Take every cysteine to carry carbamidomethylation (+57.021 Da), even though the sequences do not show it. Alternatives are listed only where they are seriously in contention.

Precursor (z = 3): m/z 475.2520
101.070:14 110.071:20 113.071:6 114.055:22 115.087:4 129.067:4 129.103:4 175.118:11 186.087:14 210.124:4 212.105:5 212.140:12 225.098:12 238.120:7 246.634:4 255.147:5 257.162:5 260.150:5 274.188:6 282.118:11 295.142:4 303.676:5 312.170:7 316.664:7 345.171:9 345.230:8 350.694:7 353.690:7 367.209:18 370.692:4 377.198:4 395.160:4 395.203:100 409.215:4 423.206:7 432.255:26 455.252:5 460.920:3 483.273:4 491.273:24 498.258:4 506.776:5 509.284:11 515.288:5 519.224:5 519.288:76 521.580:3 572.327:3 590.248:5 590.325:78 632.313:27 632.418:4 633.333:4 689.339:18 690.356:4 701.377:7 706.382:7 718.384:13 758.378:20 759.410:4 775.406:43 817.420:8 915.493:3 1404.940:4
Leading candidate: HSGIPR[+0.9840]GQASSAVR
Confidence: 99%
Modifications: citrullination on R6
Chemical formula: C58H98N22O20
Monoisotopic mass: 1422.7328 Da
Error: +1.0 ppm
Cleavages seen: 12 of 13
Protein match: Filaggrin (FLG, P20930)
Taxon: Homo sapiens
Precursor neutral mass: 1422.734 Da
Order not shown by the fragments: H1-S2
Identified fragments: 175.12 -> y1, 274.19 -> y2, 345.23 -> y3, 432.26 -> y4, 519.29 -> y5, 260.15 -> y5++, 590.33 -> y6, 718.38 -> y7, 775.41 -> y8, 225.10 -> b2, 282.12 -> b3, 395.20 -> b4, 246.63 -> b5++, 353.69 -> b7++, 257.16 -> y2-NH3, 350.69 -> y7-H2O++, 758.38 -> y8-NH3, 377.20 -> b4-H2O, 632.31 -> b6-NH3, 316.66 -> b6-NH3++, 689.34 -> b7-NH3, 345.17 -> b7-NH3++, 367.21 -> a4, 186.09 -> internal GQ, 255.15 -> internal PR[+0.9840], 101.07 -> imm(Q), 110.07 -> imm(H)

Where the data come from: The material is from Homo sapiens. Proteolytic enzyme: trypsin. Precursors were fragmented using HCD.